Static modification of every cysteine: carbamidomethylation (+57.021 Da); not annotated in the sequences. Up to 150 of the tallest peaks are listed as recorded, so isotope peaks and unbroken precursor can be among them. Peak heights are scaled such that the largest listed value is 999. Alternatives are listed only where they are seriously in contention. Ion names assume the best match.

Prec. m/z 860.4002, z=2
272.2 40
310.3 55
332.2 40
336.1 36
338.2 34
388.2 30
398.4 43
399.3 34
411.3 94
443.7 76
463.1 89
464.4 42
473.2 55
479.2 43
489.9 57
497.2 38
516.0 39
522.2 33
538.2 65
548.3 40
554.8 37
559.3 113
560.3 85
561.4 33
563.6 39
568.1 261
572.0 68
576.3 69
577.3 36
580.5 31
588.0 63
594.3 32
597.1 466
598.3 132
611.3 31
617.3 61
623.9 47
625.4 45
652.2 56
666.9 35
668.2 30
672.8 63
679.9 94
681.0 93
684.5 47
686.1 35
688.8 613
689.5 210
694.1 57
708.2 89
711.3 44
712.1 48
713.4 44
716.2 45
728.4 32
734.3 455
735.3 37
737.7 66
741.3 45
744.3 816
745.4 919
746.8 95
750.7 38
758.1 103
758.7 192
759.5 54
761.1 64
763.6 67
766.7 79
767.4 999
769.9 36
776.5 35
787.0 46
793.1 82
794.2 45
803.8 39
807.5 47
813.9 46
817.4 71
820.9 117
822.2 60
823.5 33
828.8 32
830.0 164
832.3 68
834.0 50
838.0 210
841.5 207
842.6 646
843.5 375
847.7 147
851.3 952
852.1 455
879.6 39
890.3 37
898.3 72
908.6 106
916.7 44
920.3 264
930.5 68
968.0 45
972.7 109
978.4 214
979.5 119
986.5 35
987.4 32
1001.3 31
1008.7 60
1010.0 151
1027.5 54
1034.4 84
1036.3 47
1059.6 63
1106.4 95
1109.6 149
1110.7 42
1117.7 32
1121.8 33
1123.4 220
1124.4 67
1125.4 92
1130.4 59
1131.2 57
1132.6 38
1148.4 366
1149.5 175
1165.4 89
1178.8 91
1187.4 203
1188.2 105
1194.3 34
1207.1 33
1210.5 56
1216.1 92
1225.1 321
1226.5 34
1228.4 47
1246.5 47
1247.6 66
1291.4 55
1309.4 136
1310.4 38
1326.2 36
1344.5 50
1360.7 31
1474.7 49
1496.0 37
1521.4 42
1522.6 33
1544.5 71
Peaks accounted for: 767.4 is y12(2+), 851.3 is prec-H2O(2+), 597.1 is y4, 734.3 is y5, 1148.4 is y8, 920.3 is y6, 1123.4 is b10, 1149.5 is y8 13C, 1309.4 is b11, 598.3 is y4 13C, 1034.4 is y7, 1124.4 is b10 13C, 1130.4 is y8-H2O, 473.2 is b5, 1291.4 is b11-H2O, 1344.5 is y10-NH3, 716.2 is y5-H2O, 1310.4 is b11 13C, 735.3 is y5 13C, 686.1 is b7
Peptide matches:
1) ADATNVNNWHWTER(+6) | secure, 99%
PTMs: a heavy SILAC label on R14
Explained intensity: 27%
Cleavages seen: 8 of 13
Taxon: Mus musculus
Precursor neutral mass: 1718.786 Da
Order taken from the database: A1-D2, A3-N5, T12-R14

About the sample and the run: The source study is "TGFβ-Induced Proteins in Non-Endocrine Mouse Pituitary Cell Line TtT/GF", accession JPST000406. organism=Mus musculus. Enzymatic digestion was performed using trypsin. Source instrument: LTQ Orbitrap. Fragment m/z values are accurate only to about 0.5.